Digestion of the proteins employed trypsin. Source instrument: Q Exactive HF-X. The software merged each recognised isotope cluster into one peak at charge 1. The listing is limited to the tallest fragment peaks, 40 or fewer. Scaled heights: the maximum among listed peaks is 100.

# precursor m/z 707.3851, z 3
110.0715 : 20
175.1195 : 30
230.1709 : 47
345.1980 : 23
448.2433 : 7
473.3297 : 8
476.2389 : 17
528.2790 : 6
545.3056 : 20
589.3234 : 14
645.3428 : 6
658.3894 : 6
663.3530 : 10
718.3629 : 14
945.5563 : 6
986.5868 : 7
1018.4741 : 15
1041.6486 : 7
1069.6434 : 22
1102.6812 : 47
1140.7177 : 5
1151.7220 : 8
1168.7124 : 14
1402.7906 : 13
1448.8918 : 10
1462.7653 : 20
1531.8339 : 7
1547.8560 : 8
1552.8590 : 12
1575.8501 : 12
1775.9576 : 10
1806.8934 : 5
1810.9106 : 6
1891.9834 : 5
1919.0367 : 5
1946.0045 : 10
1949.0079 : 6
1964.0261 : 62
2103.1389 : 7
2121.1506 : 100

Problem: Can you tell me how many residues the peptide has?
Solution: Length: 15 residues.

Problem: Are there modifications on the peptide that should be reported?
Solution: Yes, this peptide carries a TMT 6/10/11-plex tag on the N-terminus and a TMT 6/10/11-plex tag on K9.

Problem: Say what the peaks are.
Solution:
y1 175.1195
y5 545.3056
y6 658.3894
y8 1102.6812
y11 1402.7906
y12 1531.8339
y14 1775.9576
b1 345.1980
b2 476.2389
b3 589.3234
b4 718.3629
b7 1018.4741
b9 1462.7653
b10 1575.8501
y5-NH3 528.2790
a10 1547.8560
tag ion 230.1709

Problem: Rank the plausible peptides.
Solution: (tmt)-DMLEGQDSK(tmt)LPSSVR - 99%

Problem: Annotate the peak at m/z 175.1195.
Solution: m/z 175.1195 represents y1, namely the last residue (R), charge 1+.

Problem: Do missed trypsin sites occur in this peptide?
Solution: The number of missed sites is 1: after K9.